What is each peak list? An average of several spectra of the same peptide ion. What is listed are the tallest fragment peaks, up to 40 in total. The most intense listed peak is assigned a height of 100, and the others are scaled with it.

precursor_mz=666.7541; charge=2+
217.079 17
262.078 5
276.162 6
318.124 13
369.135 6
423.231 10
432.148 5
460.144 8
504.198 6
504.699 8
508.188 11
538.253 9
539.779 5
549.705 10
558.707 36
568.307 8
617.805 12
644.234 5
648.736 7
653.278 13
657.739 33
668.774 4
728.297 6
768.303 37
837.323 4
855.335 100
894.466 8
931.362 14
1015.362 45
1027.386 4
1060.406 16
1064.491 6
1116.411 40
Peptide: SETC[Carbamidomethyl]SDDDFTR 99%
Mods: carbamidomethylation on C4
Molecular formula: C51H77N15O25S
Monoisotopic mass: 1331.4936 Da
Share of listed intensity explained: 77%
Bonds covered: 8 of 10
Stretches of unproven order: S1-E2, T10-R11
Peak identities:
217.079 17 b2
262.078 5 internal-TC[Carbamidomethyl]
276.162 6 y2
318.124 13 b3
369.135 6 n/a
423.231 10 y3
432.148 5 n/a
460.144 8 b4-H2O
504.198 6 n/a
504.699 8 n/a
508.188 11 y8 2+
538.253 9 y4
539.779 5 n/a
549.705 10 y9-H2O 2+
558.707 36 y9 2+
568.307 8 n/a
617.805 12 n/a
644.234 5 n/a
648.736 7 n/a
653.278 13 y5
657.739 33 p-H2O 2+
668.774 4 n/a
728.297 6 n/a
768.303 37 y6
837.323 4 y7-H2O
855.335 100 y7
894.466 8 n/a
931.362 14 n/a
1015.362 45 y8
1027.386 4 n/a
1060.406 16 n/a
1064.491 6 n/a
1116.411 40 y9

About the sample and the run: The sample comes from Zea mays. The spectra were recorded with CID fragmentation.